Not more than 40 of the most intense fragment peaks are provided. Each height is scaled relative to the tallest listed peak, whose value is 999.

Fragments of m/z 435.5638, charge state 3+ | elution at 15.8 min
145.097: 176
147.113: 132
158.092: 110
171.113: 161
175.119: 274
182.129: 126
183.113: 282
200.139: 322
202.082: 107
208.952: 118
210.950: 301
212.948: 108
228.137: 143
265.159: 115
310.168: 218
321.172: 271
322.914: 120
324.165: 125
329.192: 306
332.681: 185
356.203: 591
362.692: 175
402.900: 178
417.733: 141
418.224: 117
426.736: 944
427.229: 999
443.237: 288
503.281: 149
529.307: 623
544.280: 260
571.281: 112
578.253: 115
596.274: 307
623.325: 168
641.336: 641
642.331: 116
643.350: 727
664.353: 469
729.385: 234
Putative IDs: {"ARQPPNPTNPGR": "99%"}
Monoisotopic mass: 1303.6745 Da
Precursor error: -3.8 ppm
Explained intensity: 33%
Bond coverage: 6 of 11
Order not shown by the fragments: A1-Q3, P4-N6, P10-G11
Fragment assignments:
641.336: y6
356.203: b3
664.353: b6
329.192: y3
443.237: y4
175.119: y1
321.172: y6++
544.280: y5
332.681: b6++
623.325: y6-H2O
324.165: b6-NH3++
158.092: y1-NH3

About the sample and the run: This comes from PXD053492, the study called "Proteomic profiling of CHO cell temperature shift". This one is from Cricetulus griseus. Experimental condition: strain: CHO-K1 (monoclonal antibody producing); material: cells; medium: SFM-II; treatment: 37 °C (no shift). Cleavage enzyme: trypsin. How were the spectra acquired? On Orbitrap Eclipse, using HCD.